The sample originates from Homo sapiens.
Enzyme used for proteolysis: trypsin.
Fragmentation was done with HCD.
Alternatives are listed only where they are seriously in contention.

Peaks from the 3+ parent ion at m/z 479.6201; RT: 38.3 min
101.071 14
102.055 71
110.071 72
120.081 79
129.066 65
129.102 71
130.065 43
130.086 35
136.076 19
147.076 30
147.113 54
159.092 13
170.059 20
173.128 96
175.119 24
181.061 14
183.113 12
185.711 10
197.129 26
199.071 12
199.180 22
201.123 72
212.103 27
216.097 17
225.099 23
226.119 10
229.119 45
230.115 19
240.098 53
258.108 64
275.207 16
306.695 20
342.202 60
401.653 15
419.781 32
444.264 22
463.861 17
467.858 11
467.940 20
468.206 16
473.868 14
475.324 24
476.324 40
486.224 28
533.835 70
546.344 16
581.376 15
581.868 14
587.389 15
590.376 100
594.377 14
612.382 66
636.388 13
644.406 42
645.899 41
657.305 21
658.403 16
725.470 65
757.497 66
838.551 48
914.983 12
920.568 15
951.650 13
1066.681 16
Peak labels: 147.113 y1, 275.207 y2, 475.324 y4, 612.382 y5, 306.695 y5 2+, 725.470 y6, 838.551 y7, 419.781 y7 2+, 951.650 y8, 476.324 y8 2+, 1066.681 y9, 533.835 y9 2+, 590.376 y10 2+, 258.108 b2, 486.224 b4, 129.102 y1-H2O, 130.086 y1-NH3, 594.377 y5-H2O, 581.376 y10-H2O 2+, 581.868 y10-NH3 2+, 645.899 y11-NH3 2+, 240.098 b2-H2O, 468.206 b4-H2O, 102.055 a1, 230.115 a2, 173.128 int SL-CO, 183.113 int SL-H2O, 201.123 int SL, 225.099 int HS, 229.119 int LD, 342.202 int LDI, 101.071 imm(Q), 110.071 imm(H)
Peptide: [Acetyl]-SQLDIIIHSLKK (99%)
Mods: acetylation on the N-terminus; Calculated mass: 1435.8399 Da; Bond coverage: 9 of 11; Source protein: X-ray repair cross-complementing protein 5 (XRCC5, P13010); Location: 145-156